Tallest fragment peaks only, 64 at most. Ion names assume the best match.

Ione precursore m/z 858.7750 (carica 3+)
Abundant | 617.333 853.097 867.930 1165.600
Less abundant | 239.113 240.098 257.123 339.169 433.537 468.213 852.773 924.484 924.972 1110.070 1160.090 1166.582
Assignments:
y_5: 617.33
y_10: 1165.60
y_16++: 867.93
y_17++ +I: 924.48
y_20++ +EEI: 1110.07
b_2 +QQ: 257.12
b_2-H2O: 239.11
b_2-NH3: 240.10
b_3-NH3: 339.17
b_4-NH3: 468.21
p-H2O+++: 852.77
p-NH3+++: 853.10
First choice: QQVEEIIGQGQQAPSGH[Carbamidomethyl]IPFTPR
How sure: long shot, 35%
Could also be: other (likely, 65%)

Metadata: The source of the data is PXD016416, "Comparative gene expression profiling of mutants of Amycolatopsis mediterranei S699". In terms of species, the sample is from Amycolatopsis mediterranei S699. Sample details: material: cells. Proteolysis was carried out with trypsin. What were the spectra measured on? Q Exactive.